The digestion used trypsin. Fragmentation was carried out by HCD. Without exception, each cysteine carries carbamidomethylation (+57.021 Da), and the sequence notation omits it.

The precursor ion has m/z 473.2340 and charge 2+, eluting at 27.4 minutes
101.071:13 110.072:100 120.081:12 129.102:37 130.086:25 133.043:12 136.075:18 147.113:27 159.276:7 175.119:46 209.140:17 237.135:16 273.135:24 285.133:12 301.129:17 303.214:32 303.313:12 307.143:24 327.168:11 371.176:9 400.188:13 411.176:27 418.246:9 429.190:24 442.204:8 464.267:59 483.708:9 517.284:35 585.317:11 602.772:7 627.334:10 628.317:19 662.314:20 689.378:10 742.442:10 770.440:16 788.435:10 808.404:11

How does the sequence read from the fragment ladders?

The precursor at m/z 473.2340 with charge 2+ has a neutral mass of 944.453 Da.

Reading the y ions from the C-terminus, with water plus a proton (19.018) as the start:
y1 147.113: +128.095 = K
y2 307.143: +160.030 = C(+57.02)
y4 517.284: +210.141 = a gap, perhaps L/I + P
y6 808.404: +291.120 = a gap, perhaps Q + Y
Last y ion to whole peptide (MH+): 137.06 = H

The b series is read from the N-terminus and starts from a proton (1.007):
b2 301.129: +300.122 = a gap, perhaps H + Y, or N + W
b3 429.190: +128.061 = Q

Between the cleavages of b 301.129 and y 808.404, by the precursor mass: 163.07 = Y

So far the sequence reads HYQ[210.141]CK, with masses in place of the unread parts.

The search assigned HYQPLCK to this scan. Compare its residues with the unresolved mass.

Gap 210.141 -> PL (210.137)
The peptide's calculated mass is 944.454 Da.

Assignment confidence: almost certain
Explained peaks: 101.07 = Imm-Q | 110.07 = Imm-H | 129.10 = y1-H2O | 130.09 = y1-NH3 | 133.04 = Imm-C(cam) | 136.08 = Imm-Y | 147.11 = y1 | 273.14 = a2 | 301.13 = b2 | 307.14 = y2 | 371.18 = internal PLC | 400.19 = b6(2+) | 411.18 = b3-H2O | 429.19 = b3 | 517.28 = y4 | 628.32 = y5-NH3 | 808.40 = y6